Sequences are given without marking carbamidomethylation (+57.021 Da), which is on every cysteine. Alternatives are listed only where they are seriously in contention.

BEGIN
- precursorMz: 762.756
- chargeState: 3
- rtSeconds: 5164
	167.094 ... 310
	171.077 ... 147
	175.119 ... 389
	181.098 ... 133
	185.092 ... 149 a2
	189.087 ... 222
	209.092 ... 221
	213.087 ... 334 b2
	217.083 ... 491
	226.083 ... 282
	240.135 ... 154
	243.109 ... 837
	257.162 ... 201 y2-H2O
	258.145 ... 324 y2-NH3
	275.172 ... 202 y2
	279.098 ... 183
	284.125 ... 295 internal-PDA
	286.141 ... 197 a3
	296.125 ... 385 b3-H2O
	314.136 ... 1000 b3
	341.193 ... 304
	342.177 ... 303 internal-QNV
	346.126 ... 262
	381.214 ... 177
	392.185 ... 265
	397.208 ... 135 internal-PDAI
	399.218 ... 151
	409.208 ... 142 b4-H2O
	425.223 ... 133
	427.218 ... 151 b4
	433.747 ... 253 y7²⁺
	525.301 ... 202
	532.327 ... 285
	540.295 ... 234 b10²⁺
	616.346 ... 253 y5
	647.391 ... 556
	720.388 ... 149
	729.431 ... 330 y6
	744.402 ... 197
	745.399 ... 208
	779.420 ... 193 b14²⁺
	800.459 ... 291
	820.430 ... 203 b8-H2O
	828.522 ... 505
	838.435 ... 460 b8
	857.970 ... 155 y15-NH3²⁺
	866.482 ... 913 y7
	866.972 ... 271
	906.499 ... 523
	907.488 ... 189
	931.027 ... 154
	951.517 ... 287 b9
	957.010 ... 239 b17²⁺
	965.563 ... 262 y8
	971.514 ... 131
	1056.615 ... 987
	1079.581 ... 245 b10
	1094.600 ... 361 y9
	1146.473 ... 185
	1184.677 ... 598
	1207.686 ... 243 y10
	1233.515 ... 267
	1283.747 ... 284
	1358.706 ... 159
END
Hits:
* [+26.0157]-EGTIKPDAIQIEVHLQNVQK [90%]
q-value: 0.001
Protein: 3DE-3beta-reductase (101735876, A0A1B2G267)
Location: 192-211
Measured neutral mass: 2285.246 Da
Order not fixed by the main ion series: E1-G2, K5-A8, Q16-N17, Q19-K20

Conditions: The origin of the sample is Bombyx mori. Peptides were produced with trypsin as the protease. The mass spectrometer used was Orbitrap Exploris 480, with HCD as the fragmentation method.